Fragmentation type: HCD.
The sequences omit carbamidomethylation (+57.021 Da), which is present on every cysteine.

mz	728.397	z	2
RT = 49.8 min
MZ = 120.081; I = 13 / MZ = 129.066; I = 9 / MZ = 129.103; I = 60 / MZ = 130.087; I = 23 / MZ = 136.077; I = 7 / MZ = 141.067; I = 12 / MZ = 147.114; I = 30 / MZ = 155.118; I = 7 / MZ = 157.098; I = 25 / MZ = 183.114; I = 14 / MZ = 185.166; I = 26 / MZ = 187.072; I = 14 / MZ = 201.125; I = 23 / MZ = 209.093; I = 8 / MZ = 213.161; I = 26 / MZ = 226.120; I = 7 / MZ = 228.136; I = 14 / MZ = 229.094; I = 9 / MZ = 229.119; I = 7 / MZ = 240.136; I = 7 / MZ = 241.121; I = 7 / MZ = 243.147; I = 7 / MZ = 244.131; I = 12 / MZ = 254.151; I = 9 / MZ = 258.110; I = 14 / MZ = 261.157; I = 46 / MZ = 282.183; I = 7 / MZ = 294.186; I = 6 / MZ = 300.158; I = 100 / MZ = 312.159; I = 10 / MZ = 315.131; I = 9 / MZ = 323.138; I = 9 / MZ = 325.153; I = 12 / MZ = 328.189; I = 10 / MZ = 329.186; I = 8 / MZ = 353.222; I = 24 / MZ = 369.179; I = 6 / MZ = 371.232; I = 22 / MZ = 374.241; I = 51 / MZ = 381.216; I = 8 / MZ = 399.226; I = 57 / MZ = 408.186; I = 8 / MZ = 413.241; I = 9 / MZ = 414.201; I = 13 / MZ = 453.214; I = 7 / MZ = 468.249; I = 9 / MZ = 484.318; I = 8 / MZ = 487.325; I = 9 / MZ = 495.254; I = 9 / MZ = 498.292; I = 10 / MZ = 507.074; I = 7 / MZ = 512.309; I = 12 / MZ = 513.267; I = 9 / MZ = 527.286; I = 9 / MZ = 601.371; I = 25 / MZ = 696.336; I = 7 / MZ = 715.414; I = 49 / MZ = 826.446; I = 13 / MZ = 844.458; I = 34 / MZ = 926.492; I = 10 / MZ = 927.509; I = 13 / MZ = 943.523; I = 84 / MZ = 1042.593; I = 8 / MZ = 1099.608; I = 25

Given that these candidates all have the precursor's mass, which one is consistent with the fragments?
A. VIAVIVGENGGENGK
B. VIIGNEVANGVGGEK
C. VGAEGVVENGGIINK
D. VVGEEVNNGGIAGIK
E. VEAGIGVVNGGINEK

C.

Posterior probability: 0.99
Peak assignments:
y1	147.11
y2	261.16
y3	374.24
y4	487.33
y6	601.37
y7	715.41
y8	844.46
y9	943.52
y10	1042.59
y11	1099.61
b2	157.10
b3	228.14
b5	414.20
b6	513.27
y1-NH3	130.09
y2-H2O	243.15
y2-NH3	244.13
y8-H2O	826.45
y9-NH3	926.49
b6-H2O	495.25
a2	129.10
int. GA	129.07
int. EG	187.07
int. VE-CO	201.13
int. NGG	229.09
int. VE	229.12
int. GAE	258.11
int. GAEG	315.13
int. VVE	328.19